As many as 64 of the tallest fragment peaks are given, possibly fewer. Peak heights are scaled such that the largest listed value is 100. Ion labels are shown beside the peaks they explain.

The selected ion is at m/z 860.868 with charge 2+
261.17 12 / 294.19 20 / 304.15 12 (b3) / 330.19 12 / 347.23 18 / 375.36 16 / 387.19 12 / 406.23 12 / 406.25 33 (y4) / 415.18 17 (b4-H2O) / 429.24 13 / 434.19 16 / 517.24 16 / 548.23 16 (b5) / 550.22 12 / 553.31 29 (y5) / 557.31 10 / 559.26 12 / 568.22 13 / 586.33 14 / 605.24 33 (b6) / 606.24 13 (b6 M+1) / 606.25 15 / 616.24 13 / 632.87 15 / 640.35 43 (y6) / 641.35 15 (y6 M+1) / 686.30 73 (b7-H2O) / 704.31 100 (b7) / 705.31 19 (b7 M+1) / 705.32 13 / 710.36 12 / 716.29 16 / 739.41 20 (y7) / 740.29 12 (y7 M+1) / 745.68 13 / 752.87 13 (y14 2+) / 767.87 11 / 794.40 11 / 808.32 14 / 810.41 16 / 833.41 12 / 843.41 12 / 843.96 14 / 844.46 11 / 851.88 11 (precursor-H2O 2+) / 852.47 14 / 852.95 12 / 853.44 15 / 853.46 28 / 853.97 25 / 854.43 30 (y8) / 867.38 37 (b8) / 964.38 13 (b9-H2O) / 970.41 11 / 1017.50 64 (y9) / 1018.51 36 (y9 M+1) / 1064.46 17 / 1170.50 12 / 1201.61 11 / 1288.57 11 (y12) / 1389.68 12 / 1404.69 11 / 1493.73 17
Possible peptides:
- DTSEDGVYDVSFSSGR: 99%
Formula: C71H105N19O31
Bond coverage: 11 of 15
Source protein: Dipeptidyl aminopeptidase B (DAP2, P18962)
Protein positions: 479-494
Taxon: Saccharomyces cerevisiae

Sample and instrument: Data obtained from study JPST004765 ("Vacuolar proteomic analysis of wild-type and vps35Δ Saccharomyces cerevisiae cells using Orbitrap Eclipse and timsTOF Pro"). Taxonomy: Saccharomyces cerevisiae. Sample conditions: strain: BY4741; material: isolated vacuoles; genotype: vps35 deletion; time: stationary phase. The sample was digested using trypsin. Fragment tolerance: 0.5 m/z.